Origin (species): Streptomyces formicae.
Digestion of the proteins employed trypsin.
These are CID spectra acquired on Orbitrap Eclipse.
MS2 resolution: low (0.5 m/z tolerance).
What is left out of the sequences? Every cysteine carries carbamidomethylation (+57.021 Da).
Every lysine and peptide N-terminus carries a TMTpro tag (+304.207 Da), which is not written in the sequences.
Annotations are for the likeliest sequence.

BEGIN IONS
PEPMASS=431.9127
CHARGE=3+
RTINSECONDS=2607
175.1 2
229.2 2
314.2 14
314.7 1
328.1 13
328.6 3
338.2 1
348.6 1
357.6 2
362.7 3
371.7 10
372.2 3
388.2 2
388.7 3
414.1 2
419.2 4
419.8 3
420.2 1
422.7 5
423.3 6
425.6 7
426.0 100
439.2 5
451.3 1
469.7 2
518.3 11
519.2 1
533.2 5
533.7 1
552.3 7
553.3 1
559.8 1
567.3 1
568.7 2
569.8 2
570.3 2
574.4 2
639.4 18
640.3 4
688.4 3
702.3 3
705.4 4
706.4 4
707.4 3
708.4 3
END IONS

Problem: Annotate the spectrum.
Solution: 328.1: b4++, 371.7: b5++, 388.7: y6++, 426.0: prec-H2O+++, 439.2: y3+, 518.3: b3+, 519.2: b3+ 13C, 552.3: y4+, 553.3: y4+ 13C, 639.4: y5+, 640.3: y5+ 13C

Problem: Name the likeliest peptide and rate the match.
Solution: VGGHSITYR, 99%

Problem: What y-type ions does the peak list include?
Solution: y3, y4, y5 and y6.

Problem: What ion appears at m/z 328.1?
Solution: m/z 328.1: b4++, the first 4 residues (VGGH), charge 2+.

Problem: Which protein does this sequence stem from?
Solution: Carbon monoxide oxidation accessory protein CoxG (KY5_4251, A0A291QC30), residues 50 to 58.

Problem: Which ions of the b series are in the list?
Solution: b3, b4 and b5.